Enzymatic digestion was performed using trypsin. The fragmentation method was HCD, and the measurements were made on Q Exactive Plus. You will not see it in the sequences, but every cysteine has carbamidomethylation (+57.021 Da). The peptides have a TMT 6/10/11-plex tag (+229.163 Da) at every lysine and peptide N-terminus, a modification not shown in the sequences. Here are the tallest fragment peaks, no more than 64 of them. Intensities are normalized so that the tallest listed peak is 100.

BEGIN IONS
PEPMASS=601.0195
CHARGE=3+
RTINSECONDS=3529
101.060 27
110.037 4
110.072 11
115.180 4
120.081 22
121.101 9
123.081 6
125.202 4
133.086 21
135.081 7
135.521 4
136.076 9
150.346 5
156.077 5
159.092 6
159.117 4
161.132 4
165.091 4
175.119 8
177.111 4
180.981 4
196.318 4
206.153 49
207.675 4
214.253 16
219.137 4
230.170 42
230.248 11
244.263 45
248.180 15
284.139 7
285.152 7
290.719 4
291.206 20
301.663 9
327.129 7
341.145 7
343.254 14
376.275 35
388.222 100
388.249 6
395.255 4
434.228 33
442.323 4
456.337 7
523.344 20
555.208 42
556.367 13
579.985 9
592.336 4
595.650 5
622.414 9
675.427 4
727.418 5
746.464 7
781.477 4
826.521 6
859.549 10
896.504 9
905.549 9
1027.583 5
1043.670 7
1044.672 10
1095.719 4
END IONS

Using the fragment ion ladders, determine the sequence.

The precursor ion (m/z 601.0195, charge 3+) has a neutral mass of 1800.037 Da.

y series, reading in from the C-terminus, initial value water plus a proton (19.018):
y1 376.275: +357.257 = K(+229.16)
y2 523.344: +147.069 = F
y3 622.414: +99.070 = V
y5 905.549: +283.135 = a gap that may be P + W (this step gives no order)
What remains between the final y ion and the whole peptide (MH+)? 895.49 = an unread stretch

For the b series, read from the N-terminus and start from a proton (1.007):
b1 343.254: +342.247 = L/I with the terminal +229.16
b2 442.323: +99.069 = V
b3 556.367: +114.044 = N
b5 781.477: +225.110 = a gap that may be P + Q (this step gives no order)
b6 896.504: +115.027 = D

From these steps alone: LVN<225.110>D<283.135>VFK. L stands for leucine or isoleucine, which have the same mass.

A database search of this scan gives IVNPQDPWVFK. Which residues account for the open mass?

PQ accounts for the 225.110 gap (calc. 225.111).
PW accounts for the 283.135 gap (calc. 283.132).
Whole peptide: calculated 1800.034 Da, measured 1800.037.

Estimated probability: 99%
Peak annotations: 230.170 [tag ion]; 376.275 [y_1]; 120.081 [imm F]; 523.344 [y_2]; 343.254 [b_1]; 556.367 [b_3]; 622.414 [y_3]; 896.504 [b_6]; 905.549 [y_5]; 159.092 [imm W]; 442.323 [b_2]; 781.477 [b_5]
Likely interfering peptide: LLAALDK, 2+, precursor 601.40. Ions: 456.337 [b_2]; 675.427 [y_4]; 746.464 [y_5]; 826.521 [b_6]; 859.549 [y_6]